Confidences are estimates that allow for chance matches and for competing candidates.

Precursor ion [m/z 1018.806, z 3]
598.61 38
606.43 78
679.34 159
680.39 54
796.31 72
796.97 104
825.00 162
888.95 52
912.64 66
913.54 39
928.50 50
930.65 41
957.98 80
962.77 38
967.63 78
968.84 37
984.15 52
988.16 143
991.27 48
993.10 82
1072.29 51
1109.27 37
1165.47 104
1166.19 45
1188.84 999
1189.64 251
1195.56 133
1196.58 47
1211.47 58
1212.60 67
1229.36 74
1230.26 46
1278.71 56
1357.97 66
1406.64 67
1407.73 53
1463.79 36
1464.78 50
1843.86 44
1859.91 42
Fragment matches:
679.34 b8
680.39 b8 isotope
796.31 y17 2+
825.00 y18 2+
888.95 y19 2+
928.50 b11-H2O
930.65 b20 2+
1072.29 b23 2+
1188.84 y25 2+
1195.56 y13
1196.58 y13 isotope
1278.71 b14
1406.64 b15
1407.73 b15 isotope
1463.79 b16
1859.91 b20
Top hit: GLP(+15.99)GPP(+15.99)GAP(+15.99)GPQGFQGPP(+15.99)GEPGEPGGSGPMGPR
Confidence: 35%
Measured neutral mass: 3053.396 Da

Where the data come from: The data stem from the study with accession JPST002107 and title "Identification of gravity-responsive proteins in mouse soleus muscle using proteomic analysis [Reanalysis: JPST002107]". Species of origin: Mus musculus. Proteomic study of mouse soleus muscle under altered gravity (spaceflight, hypergravity and hindlimb unloading) to find gravity-responsive proteins linked to muscle and bone loss. Muscles from male C57BL/6J mice were analysed against matched controls, and soluble and insoluble protein fractions appear to have been measured separately. The sample: strain: C57BL/6J; material: soleus muscle; treatment: hindlimb unloading. Digested with trypsin. Data acquired on LTQ Orbitrap Elite. The fragment scans are low resolution (about ±0.5 m/z).